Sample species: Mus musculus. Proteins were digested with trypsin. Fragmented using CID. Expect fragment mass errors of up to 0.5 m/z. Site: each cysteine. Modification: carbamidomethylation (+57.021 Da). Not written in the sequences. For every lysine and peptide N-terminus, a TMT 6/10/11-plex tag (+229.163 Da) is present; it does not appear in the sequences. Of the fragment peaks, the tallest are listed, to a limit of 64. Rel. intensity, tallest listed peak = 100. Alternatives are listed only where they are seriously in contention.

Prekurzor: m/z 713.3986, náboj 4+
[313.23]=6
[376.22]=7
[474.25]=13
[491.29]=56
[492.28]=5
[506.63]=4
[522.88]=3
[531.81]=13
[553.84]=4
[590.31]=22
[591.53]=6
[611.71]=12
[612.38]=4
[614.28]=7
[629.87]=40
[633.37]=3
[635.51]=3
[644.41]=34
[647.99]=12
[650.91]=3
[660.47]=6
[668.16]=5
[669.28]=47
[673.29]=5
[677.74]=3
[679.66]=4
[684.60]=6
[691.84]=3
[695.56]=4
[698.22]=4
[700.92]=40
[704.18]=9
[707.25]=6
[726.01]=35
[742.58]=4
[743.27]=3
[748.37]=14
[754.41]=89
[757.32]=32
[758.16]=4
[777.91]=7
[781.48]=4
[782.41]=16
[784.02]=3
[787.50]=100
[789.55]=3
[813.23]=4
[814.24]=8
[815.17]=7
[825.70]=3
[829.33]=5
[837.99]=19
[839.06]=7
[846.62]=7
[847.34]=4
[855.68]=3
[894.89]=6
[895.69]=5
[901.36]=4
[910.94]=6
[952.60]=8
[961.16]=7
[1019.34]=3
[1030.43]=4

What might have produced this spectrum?
GTLLSLSEQELLDCDKVDK
ID confidence: 0.99

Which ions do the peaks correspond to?
  376.22 y1
  474.25 y2-17 or y4^2+
  491.29 y2
  492.28 y2 M+1
  531.81 y5^2+
  590.31 y3
  611.71 y6^2+
  614.28 b4
  644.41 b10^2+
  669.28 y7^2+
  700.92 b11^2+
  726.01 y8^2+
  748.37 b12-18^2+
  757.32 b12^2+
  782.41 y9^2+
  837.99 y10-18^2+
  894.89 b14^2+
  910.94 y11^2+